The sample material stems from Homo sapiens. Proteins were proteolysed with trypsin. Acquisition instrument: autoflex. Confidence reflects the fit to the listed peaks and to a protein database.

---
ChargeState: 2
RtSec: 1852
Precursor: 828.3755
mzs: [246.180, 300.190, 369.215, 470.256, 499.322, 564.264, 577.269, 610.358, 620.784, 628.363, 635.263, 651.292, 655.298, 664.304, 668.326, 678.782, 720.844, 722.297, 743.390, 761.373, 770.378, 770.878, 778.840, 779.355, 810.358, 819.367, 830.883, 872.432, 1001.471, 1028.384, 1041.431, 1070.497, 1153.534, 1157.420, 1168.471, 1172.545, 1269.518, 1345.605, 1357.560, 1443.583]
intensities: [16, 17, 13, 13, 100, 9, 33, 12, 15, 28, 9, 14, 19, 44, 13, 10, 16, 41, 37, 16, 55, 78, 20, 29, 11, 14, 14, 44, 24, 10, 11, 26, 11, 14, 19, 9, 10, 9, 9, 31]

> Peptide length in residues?
Its length is 15 residues.

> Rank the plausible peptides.
VLSSTS(ph)EEDEPGVVK (0.99)

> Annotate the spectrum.
246.180  y2
499.322  y5
628.363  y6
743.390  y7
872.432  y8
1001.471  y9
1168.471  y10
1269.518  y11
635.263  y11^2
678.782  y12^2
1443.583  y13
722.297  y13^2
778.840  y14^2
300.190  b3
1028.384  b9
1157.420  b10
610.358  y6-H2O
1070.497  y10-H3PO4
1345.605  y13-H3PO4
369.215  b4-H2O
470.256  b5-H2O
819.367  prec-H2O^2

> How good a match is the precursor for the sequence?
theoretical_mz=828.3742; error=+1.6 ppm.

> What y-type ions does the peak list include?
y2, y5, y6, y7, y8, y9, y10, y11, y12, y13 and y14.

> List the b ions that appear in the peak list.
b3, b9 and b10.